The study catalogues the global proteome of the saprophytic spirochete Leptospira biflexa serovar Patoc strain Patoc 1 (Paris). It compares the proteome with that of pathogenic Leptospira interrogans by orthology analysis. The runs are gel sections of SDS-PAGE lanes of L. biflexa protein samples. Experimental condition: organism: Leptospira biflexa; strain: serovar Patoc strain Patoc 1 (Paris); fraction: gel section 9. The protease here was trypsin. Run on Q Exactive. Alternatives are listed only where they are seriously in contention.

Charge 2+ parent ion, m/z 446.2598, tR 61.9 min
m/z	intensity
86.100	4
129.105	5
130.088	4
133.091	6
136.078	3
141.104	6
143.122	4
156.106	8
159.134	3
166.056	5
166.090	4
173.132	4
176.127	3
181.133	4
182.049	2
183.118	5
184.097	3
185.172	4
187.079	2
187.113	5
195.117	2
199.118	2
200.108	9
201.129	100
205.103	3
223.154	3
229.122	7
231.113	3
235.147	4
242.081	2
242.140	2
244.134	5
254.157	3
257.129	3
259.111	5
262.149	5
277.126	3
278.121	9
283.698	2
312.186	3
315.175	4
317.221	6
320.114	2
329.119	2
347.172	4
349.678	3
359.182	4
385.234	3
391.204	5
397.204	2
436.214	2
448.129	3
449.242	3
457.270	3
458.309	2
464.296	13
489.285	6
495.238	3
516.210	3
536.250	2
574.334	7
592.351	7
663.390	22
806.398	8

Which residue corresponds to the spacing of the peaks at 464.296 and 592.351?
Gap 128.055: glutamine (Q), residue mass 128.059.

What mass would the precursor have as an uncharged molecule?
It is 890.505 Da, since (m/z − 1.00728) × 2 gives that value.

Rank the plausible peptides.
DIAQFGLK, very strong, 99%

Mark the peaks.
317.221 y3; 464.296 y4; 592.351 y5; 663.390 y6; 229.122 b2; 129.105 y1-H2O; 130.088 y1-NH3; 201.129 a2; 200.108 int(AQ); 205.103 int(FG); 347.172 int(AQF); 86.100 imm(L/I)

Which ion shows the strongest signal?
The peak at m/z 201.129 belongs to a2, i.e. the first 2 residues (DI), charge 1+, minus CO.

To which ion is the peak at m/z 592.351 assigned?
m/z 592.351 is due to y5, that is, the last 5 residues (QFGLK), charge 1+.

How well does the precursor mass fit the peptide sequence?
Expected m/z 446.2504; deviation +21.2 ppm.

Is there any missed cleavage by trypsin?
None present.